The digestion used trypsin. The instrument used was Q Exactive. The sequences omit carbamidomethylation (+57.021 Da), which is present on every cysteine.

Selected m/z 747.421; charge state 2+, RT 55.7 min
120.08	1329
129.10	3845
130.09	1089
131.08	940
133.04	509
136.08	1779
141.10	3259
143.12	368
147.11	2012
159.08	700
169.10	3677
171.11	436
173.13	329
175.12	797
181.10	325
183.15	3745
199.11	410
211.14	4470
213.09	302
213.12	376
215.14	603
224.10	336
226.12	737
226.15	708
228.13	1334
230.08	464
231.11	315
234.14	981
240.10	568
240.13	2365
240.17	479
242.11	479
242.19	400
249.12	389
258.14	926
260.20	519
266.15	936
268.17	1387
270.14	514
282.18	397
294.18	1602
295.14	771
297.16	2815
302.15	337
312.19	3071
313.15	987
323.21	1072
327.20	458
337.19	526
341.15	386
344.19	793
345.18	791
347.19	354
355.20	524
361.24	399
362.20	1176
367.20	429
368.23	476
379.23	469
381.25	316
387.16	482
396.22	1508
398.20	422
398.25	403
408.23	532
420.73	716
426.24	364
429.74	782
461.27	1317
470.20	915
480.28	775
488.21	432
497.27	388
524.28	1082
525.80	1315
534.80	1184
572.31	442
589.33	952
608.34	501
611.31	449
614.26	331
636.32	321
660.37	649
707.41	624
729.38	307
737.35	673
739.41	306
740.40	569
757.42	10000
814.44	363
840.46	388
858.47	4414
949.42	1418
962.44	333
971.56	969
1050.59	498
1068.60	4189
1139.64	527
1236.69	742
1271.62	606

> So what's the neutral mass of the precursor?
In daltons, 1492.827, from (m/z − 1.00728) × 2.

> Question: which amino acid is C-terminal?
K = lysine.

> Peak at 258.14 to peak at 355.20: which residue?
Gap of 97.06 observed, consistent with residue mass 97.05 for proline (P).

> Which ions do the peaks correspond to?
* 147.11 = y1+ +K
* 234.14 = y2+ +S
* 362.20 = y3+ +Q
* 461.27 = y4+ +V
* 589.33 = y5+ +Q
* 660.37 = y6+ +A
* 757.42 = y7+ +P
* 858.47 = y8+ +T
* 429.74 = y8++
* 971.56 = y9+ +L
* 1068.60 = y10+ +P
* 534.80 = y10++
* 1139.64 = y11+ +A
* 1236.69 = y12+ +P
* 258.14 = b3+ +GSL
* 355.20 = b4+ +P
* 129.10 = y1-H2O+
* 130.09 = y1-NH3+
* 344.19 = y3-H2O+
* 345.18 = y3-NH3+
* 572.31 = y5-NH3+
* 739.41 = y7-H2O+
* 740.40 = y7-NH3+
* 840.46 = y8-H2O+
* 420.73 = y8-H2O++
* 1050.59 = y10-H2O+
* 525.80 = y10-H2O++
* 240.13 = b3-H2O+
* 337.19 = b4-H2O+
* 408.23 = b5-H2O+
* 327.20 = a4+
* 266.15 = internal-PAP
* 270.14 = internal-TPA
* 282.18 = internal-LPA
* 294.18 = internal-PLT-H2O
* 297.16 = internal-PAQ
* 312.19 = internal-PLT
* 396.22 = internal-PAQV
* 480.28 = internal-PAPLT
* 524.28 = internal-PAQVQ
* 608.34 = internal-PLTPAQ
* 611.31 = internal-PAQVQS

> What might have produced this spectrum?
GSLPAPLTPAQVQSK
ID confidence: 99%

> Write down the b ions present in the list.
b3 and b4.

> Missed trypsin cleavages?
None were missed.

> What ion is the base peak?
At m/z 757.42 the ion is y7+, which denotes the last 7 residues (PAQVQSK), charge 1+.

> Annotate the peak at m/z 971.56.
You are looking at y9+ at m/z 971.56, which corresponds to the last 9 residues (LTPAQVQSK), charge 1+.